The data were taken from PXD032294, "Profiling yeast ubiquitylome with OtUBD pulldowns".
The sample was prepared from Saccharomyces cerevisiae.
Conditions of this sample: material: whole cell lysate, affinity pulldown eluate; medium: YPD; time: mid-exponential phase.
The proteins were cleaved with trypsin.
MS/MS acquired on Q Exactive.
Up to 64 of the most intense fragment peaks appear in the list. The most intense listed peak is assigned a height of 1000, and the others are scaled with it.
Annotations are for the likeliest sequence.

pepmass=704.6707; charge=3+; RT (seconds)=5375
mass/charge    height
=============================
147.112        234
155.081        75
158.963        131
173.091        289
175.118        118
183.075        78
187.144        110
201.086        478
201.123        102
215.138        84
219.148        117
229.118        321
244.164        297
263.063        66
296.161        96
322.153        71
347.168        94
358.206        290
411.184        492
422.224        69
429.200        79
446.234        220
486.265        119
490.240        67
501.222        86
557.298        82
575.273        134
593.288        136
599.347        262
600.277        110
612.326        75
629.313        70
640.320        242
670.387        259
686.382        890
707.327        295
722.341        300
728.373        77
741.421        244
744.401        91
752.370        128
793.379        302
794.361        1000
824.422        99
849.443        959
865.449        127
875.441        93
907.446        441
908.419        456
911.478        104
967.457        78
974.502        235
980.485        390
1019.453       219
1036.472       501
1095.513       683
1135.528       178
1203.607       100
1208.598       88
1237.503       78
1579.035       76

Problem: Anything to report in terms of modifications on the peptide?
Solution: Affirmative: oxidation on M11.

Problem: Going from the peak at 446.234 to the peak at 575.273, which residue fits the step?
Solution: For a gap of 129.039, the match is glutamate (E), with residue mass 129.043.

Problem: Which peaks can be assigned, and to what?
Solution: 175.118 = y1 +R | 347.168 = y3 +GD | 446.234 = y4 +V | 575.273 = y5 +E | 722.341 = y6 +F | 793.379 = y7 +A | 908.419 = y8 +D | 1036.472 = y9 +Q | 557.298 = b6 | 670.387 = b7 +I | 741.421 = b8 +A | 1019.453 = y9-NH3 | 911.478 = b10-H2O

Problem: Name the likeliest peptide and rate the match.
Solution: KGSQGVIASTM(ox)QDAFEVGDR
Conf.: very high, 99%
Alternatives: none
Probably co-isolated: EAIDMYSIQNPK (2+, m/z 704.84): 147.112 = y1 | 201.086 = b2 | 244.164 = y2 | 358.206 = y3 | 486.265 = y4 | 599.347 = y5 | 686.382 = y6 | 849.443 = y7 | 980.485 = y8 | 1095.513 = y9 | 1208.598 = y10